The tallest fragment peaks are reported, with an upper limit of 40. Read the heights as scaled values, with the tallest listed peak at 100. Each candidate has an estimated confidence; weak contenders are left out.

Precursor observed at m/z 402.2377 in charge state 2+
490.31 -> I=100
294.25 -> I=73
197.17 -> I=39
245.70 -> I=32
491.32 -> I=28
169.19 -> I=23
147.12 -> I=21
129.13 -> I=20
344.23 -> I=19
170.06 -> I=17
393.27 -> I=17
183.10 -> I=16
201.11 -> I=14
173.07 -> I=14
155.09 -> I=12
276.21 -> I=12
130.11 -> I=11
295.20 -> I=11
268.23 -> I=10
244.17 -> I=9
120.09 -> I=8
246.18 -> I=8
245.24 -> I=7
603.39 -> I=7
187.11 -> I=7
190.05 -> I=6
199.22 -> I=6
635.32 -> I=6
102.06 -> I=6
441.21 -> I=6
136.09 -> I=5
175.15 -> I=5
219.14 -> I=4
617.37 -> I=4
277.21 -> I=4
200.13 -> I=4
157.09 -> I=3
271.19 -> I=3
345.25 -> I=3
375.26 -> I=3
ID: EAIPVFK (0.99)
Elemental formula: C39H62N8O10
Precursor mass error: +2.4 ppm
Share of listed intensity explained: 59%
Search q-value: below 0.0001
Observed mass: 802.461 Da
Fragment ions: 102.06 a1; 120.09 immonium F; 129.13 y1-H2O; 147.12 y1; 173.07 a2; 183.10 b2-H2O; 201.11 b2; 245.70 y4++; 276.21 y2-H2O; 294.25 y2; 375.26 y3-H2O; 490.31 y4; 491.32 y4 13C; 603.39 y5

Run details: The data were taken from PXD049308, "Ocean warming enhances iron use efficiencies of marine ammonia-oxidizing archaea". Sample from Nitrosopumilus maritimus SCM1. The sample: strain: SCM1; material: whole cells; medium: trace metal clean medium with 1 mM ammonia. Digestion enzyme: trypsin. The experiment used Orbitrap Fusion as its mass spectrometer. Fragment masses are of low resolution, good to about 0.5 m/z.